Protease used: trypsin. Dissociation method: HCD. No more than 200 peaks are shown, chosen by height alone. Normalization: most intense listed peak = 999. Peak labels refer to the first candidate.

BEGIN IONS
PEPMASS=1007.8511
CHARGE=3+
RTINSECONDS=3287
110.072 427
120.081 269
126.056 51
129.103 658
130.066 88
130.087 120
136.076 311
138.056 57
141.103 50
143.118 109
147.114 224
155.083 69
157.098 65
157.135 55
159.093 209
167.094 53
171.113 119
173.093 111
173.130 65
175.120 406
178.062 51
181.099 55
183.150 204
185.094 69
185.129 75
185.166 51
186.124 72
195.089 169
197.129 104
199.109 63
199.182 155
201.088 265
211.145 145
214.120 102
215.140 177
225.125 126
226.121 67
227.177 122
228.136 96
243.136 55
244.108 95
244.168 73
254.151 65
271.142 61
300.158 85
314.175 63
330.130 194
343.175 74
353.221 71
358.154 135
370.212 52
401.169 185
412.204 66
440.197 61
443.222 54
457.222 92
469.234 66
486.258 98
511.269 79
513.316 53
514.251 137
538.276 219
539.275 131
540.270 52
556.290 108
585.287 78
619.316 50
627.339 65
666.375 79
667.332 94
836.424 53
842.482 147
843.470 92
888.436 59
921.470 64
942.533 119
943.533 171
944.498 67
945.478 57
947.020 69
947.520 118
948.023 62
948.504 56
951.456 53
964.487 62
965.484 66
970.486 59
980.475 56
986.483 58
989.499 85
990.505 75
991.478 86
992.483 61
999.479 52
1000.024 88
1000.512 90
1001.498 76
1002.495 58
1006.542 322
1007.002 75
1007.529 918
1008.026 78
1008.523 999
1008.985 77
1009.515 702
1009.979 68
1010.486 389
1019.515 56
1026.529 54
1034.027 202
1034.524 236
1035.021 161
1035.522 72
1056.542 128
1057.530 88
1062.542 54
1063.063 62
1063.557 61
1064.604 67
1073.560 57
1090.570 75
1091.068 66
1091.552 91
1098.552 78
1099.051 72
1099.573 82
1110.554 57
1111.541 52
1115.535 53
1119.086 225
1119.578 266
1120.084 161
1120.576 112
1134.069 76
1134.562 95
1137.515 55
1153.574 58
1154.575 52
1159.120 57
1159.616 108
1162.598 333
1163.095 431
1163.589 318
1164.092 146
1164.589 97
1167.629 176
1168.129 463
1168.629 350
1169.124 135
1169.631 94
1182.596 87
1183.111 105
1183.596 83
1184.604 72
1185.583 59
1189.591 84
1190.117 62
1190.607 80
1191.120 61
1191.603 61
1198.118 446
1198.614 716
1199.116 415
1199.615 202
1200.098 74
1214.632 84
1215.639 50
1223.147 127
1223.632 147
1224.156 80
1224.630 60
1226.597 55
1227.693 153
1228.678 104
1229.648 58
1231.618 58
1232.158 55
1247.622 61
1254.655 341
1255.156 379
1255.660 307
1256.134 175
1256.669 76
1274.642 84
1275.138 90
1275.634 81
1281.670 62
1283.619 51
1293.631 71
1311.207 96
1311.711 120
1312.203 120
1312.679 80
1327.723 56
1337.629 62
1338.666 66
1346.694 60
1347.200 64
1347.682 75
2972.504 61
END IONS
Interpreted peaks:
120.081 → Imm-F
129.103 → y1-H2O
130.087 → y1-NH3
136.076 → Imm-Y
147.114 → y1
173.093 → a2
201.088 → b2
314.175 → int(EAL)
330.130 → b3
401.169 → b4
486.258 → a5
514.251 → b5
627.339 → b6
1034.027 → y18²⁺
1034.524 → y18²⁺+i
1035.021 → y18²⁺+2i
1035.522 → y18²⁺+3i
1090.570 → y19²⁺
1091.068 → y19²⁺+i
1110.554 → y20-NH3²⁺
1119.086 → y20²⁺
1119.578 → y20²⁺+i
1120.084 → y20²⁺+2i
1120.576 → y20²⁺+3i
1162.598 → y21²⁺
1163.095 → y21²⁺+i
1163.589 → y21²⁺+2i
1164.092 → y21²⁺+3i
1189.591 → y22-NH3²⁺
1198.118 → y22²⁺
1198.614 → y22²⁺+i
1199.116 → y22²⁺+2i
1199.615 → y22²⁺+3i
1254.655 → y23²⁺
1255.156 → y23²⁺+i
1255.660 → y23²⁺+2i
1311.207 → y24²⁺
1311.711 → y24²⁺+i
1312.203 → y24²⁺+2i
1312.679 → b25-NH3²⁺
1337.629 → y12
Possible sequences:
1. AEEALLASGLPYTIVRPGGM(+15.99)ERPTDSFK, probability 0.80
2. AEEALLASGLPYTIVRPGGMERPTDSYK, probability 0.10
The fragments do not clearly separate these candidates.